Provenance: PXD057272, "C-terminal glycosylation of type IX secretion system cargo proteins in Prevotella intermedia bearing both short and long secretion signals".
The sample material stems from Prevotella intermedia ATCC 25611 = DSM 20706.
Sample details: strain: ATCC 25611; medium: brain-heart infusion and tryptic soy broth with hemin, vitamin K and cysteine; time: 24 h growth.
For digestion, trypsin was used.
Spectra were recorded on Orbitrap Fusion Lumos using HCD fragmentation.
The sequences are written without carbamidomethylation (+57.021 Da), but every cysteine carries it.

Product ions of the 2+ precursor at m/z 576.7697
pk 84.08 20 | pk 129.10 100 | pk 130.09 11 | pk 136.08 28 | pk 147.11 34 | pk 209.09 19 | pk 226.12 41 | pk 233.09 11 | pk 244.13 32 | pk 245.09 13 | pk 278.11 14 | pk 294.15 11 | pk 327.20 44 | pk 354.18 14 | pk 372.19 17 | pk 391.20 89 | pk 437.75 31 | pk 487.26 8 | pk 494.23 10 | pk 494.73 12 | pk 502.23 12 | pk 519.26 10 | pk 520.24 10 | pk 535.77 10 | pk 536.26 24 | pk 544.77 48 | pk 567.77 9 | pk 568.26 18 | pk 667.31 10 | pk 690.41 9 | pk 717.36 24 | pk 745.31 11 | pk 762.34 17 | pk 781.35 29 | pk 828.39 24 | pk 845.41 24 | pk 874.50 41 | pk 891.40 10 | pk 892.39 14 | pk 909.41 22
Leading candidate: DKQNFEPM[Oxidation]K
Estimated confidence: 98%
Alternatives: none
Error: -2.8 ppm; Matched intensity: 75%; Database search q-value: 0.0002; Measured neutral mass: 1151.525 Da; Cleavage: one end was not made by the enzyme; Order taken from the database: none
Peak annotations:
pk 84.08 20 immonium K-NH3 | pk 129.10 100 y1-H2O | pk 130.09 11 y1-NH3 | pk 136.08 28 unknown | pk 147.11 34 y1 | pk 209.09 19 unknown | pk 226.12 41 b2-H2O | pk 233.09 11 unknown | pk 244.13 32 b2 | pk 245.09 13 int(PM[Oxidation]) | pk 278.11 14 unknown | pk 294.15 11 y2 | pk 327.20 44 y3-CH4SO | pk 354.18 14 b3-H2O | pk 372.19 17 b3 | pk 391.20 89 y3 | pk 437.75 31 unknown | pk 487.26 8 y8-CH4SO(2+) | pk 494.23 10 unknown | pk 494.73 12 unknown | pk 502.23 12 y4-H2O | pk 519.26 10 y8(2+) | pk 520.24 10 y4 | pk 535.77 10 unknown | pk 536.26 24 unknown | pk 544.77 48 precursor-CH4SO(2+) | pk 567.77 9 precursor-H2O(2+) | pk 568.26 18 precursor-NH3(2+) | pk 667.31 10 y5 | pk 690.41 9 unknown | pk 717.36 24 y6-CH4SO | pk 745.31 11 b6-NH3 | pk 762.34 17 b6 | pk 781.35 29 y6 | pk 828.39 24 unknown | pk 845.41 24 y7-CH4SO | pk 874.50 41 unknown | pk 891.40 10 y7-H2O | pk 892.39 14 y7-NH3 | pk 909.41 22 y7